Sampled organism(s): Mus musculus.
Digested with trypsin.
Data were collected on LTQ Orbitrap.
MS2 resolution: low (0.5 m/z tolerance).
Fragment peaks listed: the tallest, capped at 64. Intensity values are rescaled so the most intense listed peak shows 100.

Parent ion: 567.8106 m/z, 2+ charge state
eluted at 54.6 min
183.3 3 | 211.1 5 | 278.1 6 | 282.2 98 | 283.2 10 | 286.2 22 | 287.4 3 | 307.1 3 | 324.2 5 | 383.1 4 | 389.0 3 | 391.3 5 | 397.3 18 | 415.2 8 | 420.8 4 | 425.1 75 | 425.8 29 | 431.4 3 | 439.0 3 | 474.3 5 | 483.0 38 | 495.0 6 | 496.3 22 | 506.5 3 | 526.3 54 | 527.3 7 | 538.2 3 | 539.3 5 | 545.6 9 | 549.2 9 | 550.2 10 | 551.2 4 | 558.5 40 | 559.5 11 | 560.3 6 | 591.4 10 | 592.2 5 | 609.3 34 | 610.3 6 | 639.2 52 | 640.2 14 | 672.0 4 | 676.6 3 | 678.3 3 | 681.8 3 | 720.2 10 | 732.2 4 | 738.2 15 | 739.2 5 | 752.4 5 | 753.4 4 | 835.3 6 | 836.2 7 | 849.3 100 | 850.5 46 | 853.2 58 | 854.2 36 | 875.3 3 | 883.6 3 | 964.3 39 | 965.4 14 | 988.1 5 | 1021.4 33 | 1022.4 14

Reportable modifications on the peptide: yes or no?
Yes, record a heavy SILAC label on R10.

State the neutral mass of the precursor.
Mass (neutral) 1133.607 Da, computed as (m/z − 1.00728) × 2.

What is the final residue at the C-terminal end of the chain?
Arginine, symbol R.

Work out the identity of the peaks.
m/z 282.2: y2
m/z 397.3: y3
m/z 526.3: y4
m/z 639.2: y5
m/z 752.4: y6
m/z 849.3: y7
m/z 425.1: y7²⁺
m/z 964.3: y8
m/z 483.0: y8²⁺
m/z 1021.4: y9
m/z 286.2: b3
m/z 383.1: b4
m/z 496.3: b5
m/z 609.3: b6
m/z 738.2: b7
m/z 853.2: b8
m/z 591.4: b6-H2O
m/z 720.2: b7-H2O
m/z 835.3: b8-H2O
m/z 558.5: parent-H2O²⁺
m/z 527.3: y4+i
m/z 610.3: b6+i
m/z 640.2: y5+i
m/z 739.2: b7+i
m/z 854.2: b8+i
m/z 965.4: y8+i
m/z 1022.4: y9+i

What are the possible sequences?
LGDPLLEDTR(+6) (very high, 99%)

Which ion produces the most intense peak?
The signal at m/z 849.3 is annotated y7: the last 7 residues (PLLEDTR), charge 1+.

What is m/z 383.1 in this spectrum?
m/z 383.1 is due to b4, that is, the first 4 residues (LGDP), charge 1+.

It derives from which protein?
4-trimethylaminobutyraldehyde dehydrogenase (Aldh9a1, Q9JLJ2), residues 317 to 326.

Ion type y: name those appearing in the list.
y2, y3, y4, y5, y6, y7, y8 and y9.